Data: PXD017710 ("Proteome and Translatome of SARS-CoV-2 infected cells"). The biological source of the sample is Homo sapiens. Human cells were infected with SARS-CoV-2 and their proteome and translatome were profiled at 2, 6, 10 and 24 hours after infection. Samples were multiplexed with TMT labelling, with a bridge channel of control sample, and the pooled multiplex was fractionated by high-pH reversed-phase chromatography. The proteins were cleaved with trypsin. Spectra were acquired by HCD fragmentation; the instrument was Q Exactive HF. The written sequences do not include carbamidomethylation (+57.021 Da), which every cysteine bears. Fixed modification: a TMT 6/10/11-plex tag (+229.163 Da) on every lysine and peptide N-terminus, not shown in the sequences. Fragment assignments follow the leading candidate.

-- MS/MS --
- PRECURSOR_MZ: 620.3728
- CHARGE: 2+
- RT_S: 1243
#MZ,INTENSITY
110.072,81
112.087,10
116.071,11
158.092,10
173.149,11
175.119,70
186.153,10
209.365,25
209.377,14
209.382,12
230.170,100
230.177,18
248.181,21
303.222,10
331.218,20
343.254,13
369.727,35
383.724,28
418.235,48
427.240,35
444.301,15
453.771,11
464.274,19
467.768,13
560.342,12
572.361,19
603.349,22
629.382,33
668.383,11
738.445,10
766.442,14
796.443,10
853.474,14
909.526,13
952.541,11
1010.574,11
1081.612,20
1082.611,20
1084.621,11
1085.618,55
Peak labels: 175.119 = y(1) +R, 668.383 = y(6), 796.443 = y(7) +Q, 909.526 = y(8) +L, 331.218 = b(1) +T, 444.301 = b(2) +L, 572.361 = b(3) +Q, 629.382 = b(4) +G, 766.442 = b(5) +H, 383.724 = b(5) 2+, 853.474 = b(6) +S, 427.240 = b(6) 2+, 952.541 = b(7) +V, 158.092 = y(1)-NH3, 418.235 = b(6)-H2O 2+, 467.768 = b(7)-H2O 2+, 303.222 = a(1), 738.445 = a(5), 110.072 = immonium H, 112.087 = immonium R-NH3, 230.170 = cleaved tag
Best candidate: TLQGHSVIR
Reliability: very strong, 99%
Other candidates: -
Molecular formula: C51[13C]4H95N16[15N]O15 | Mass error: +1.0 ppm | Cleavages seen: 8 of 8 | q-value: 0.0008 | From protein: Transcriptional repressor p66-beta (GATAD2B, Q8WXI9) | Location: 241-249